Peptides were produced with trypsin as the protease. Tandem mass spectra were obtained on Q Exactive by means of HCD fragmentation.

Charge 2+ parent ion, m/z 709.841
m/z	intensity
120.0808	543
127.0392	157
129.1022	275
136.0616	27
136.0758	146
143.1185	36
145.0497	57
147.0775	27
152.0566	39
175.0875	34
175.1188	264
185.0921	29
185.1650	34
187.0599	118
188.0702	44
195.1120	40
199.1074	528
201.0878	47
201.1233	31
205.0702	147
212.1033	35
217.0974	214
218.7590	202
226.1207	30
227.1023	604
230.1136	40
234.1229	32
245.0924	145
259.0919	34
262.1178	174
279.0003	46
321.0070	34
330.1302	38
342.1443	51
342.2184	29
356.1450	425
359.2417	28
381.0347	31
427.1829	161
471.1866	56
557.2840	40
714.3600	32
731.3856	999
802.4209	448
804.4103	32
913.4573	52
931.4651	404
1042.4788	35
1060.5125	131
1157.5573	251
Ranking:
1) FNPEEAPSGMLAR | high, 99%
Modified residues: none; Calculated monoisotopic mass: 1417.6660 Da; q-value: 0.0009; From protein: Rho GDP-dissociation inhibitor (AFUA_5G11380, Q4WVA3); Neutral mass: 1417.667 Da; Order not fixed by the main ion series: F1-N2, P7-M10, L11-A12
Ion assignments: 120.0808 imm F, 175.1188 y1, 185.0921 int. PS, 199.1074 int. PE-CO, 201.0878 int. EA, 212.1033 int. NP, 227.1023 int. PE, 234.1229 a2, 245.0924 b2-NH3, 259.0919 int. EE, 262.1178 b2, 330.1302 int. EEA, 342.1443 b3-NH3, 342.2184 y3-NH3, 356.1450 int. PEE, 359.2417 y3, 427.1829 int. PEEA, 471.1866 b4-NH3, 714.3600 y7-NH3, 731.3856 y7, 802.4209 y8, 913.4573 y9-H2O, 931.4651 y9, 1060.5125 y10, 1157.5573 y11